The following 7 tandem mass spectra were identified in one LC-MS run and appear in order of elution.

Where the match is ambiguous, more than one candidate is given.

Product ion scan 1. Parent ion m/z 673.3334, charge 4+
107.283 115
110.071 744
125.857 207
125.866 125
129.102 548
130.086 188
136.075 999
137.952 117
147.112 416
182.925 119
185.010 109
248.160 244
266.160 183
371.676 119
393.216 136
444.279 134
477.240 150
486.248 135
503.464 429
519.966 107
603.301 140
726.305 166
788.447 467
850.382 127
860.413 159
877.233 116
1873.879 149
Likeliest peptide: ADYEKHKVYACEVTHQGLSSPVTK (prob. 90%)
Elemental formula: C118H184N32O38S
Peak annotations:
ion	m/z
y1 +K	147.112
y2 +T	248.160
y4 +PV	444.279
y5^2+ +S	266.160
y8 +GLS	788.447
y16^2+	860.413
b8^2+	486.248
b10^2+ +YA	603.301
y1-H2O	129.102
y1-NH3	130.086
b8-H2O^2+	477.240
Imm-H	110.071
Imm-Y	136.075

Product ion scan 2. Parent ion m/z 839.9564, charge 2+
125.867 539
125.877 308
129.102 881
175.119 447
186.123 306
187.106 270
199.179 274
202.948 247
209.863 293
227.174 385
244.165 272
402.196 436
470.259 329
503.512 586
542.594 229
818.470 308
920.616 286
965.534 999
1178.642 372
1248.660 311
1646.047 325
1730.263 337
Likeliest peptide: KGTDVNVFNTILTTR (prob. 90%)
Elemental formula: C73H123N21O24
Peak annotations:
ion	m/z
y1 +R	175.119
y7	818.470
y8 +F	965.534
y10 +NV	1178.642
b2 +KG	186.123
b4 +TD	402.196

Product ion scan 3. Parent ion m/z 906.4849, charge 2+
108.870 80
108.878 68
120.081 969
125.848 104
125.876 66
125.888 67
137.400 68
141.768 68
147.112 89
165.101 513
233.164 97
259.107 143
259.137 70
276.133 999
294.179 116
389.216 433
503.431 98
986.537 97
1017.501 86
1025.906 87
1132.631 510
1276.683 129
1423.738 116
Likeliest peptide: FQLFGSPSGQKDLLFK (prob. 90%)
Elemental formula: C86H130N20O23
Peak annotations:
ion	m/z
y1 +K	147.112
y2 +F	294.179
y10	1132.631
y12 +GS	1276.683
b2 +FQ	276.133
b3 +L	389.216
b2-NH3	259.107
Imm-F	120.081

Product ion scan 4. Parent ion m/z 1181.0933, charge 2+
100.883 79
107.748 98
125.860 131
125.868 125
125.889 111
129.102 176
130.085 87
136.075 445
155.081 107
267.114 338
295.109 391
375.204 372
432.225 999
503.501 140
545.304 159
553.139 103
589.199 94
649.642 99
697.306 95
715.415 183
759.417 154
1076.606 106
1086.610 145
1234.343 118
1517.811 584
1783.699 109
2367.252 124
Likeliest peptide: MYYSAVEPTKDIFTGLIGPMK (prob. 90%)
Elemental formula: C109H169N23O31S2
Peak annotations:
ion	m/z
y3 +PMK	375.204
y4 +G	432.225
y5 +I	545.304
y7 +GL	715.415
y10 +IFT	1076.606
y14	1517.811
y14^2+	759.417
b2 +MY	295.109
y1-H2O	129.102
y1-NH3	130.085
b6-H2O	697.306
a2	267.114
internal-GP	155.081
Imm-Y	136.075

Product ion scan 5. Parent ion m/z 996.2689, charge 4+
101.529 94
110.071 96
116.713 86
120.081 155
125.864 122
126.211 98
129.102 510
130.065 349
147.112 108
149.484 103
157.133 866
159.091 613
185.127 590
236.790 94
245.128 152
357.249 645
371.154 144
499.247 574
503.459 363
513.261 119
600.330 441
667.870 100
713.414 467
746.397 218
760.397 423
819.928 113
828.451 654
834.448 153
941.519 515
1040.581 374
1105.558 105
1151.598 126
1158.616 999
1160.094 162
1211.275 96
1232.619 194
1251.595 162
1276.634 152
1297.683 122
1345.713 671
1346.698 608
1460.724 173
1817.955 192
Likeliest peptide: AILDKLHNLNSNWFPEGSKPFIYQEVIDLGGEPIK (prob. 90%)
Elemental formula: C185H281N45O53
Peak annotations:
ion	m/z
y1 +K	147.112
y3 +PI	357.249
y6 +GGE	600.330
y7 +L	713.414
y8 +D	828.451
y9 +I	941.519
y10 +V	1040.581
y12 +QE	1297.683
y13 +Y	1460.724
y16 +PFI	1817.955
y21^2+	1158.616
b2 +AI	185.127
b13^2+	760.397
y1-H2O	129.102
a2	157.133
internal-FP	245.128
internal-PEGS	371.154
internal-PEGSK	499.247
Imm-H	110.071
Imm-F	120.081
Imm-W	159.091

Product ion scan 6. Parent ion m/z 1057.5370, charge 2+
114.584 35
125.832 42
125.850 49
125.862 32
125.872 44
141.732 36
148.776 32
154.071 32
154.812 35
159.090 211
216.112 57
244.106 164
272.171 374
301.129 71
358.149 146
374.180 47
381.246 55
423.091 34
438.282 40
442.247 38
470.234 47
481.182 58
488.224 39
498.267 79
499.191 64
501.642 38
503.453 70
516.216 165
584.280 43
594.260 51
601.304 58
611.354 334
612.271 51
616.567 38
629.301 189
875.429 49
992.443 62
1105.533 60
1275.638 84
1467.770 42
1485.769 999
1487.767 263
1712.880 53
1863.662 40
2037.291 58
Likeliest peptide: SAGWNIPIGLLYCDLPEPR (prob. 99%)
Elemental formula: C97H148N24O27S
Peak annotations:
ion	m/z
y2 +PR	272.171
y4 +PE	498.267
y5 +L	611.354
y8 +YCD	992.443
y9 +L	1105.533
y11 +GL	1275.638
y13 +PI	1485.769
y15 +NI	1712.880
b5	516.216
b6 +I	629.301
y10-NH3^2+	601.304
y13-H2O	1467.770
b5-NH3	499.191
b6-NH3	612.271
a5	488.224
internal-GW-CO	216.112
internal-GW	244.106
internal-WN	301.129
internal-GWN	358.149
internal-IPIG	381.246
Imm-W	159.090

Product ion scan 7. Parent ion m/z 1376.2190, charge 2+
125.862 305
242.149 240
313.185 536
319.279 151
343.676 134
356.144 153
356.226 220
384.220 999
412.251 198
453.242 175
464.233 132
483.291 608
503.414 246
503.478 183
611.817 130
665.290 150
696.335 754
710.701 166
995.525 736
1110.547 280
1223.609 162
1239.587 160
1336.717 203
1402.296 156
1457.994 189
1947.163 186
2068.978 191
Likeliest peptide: AAVAAVLSPEEFMVLLDSVLPESAHR (prob. 90%)
Elemental formula: C123H199N31O38S
Peak annotations:
ion	m/z
y6	696.335
y9 +SVL	995.525
y10 +D	1110.547
y11 +L	1223.609
y12 +L	1336.717
b3 +AAV	242.149
b4 +A	313.185
b5 +A	384.220
b6 +V	483.291
a5	356.226
internal-PEE	356.144

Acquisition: The study covers Mycobacterium tuberculosis and Homo sapiens. Sample conditions: extract: FASP tryptic digest. The sample was digested using trypsin. Instrument = Q Exactive; fragmentation = HCD.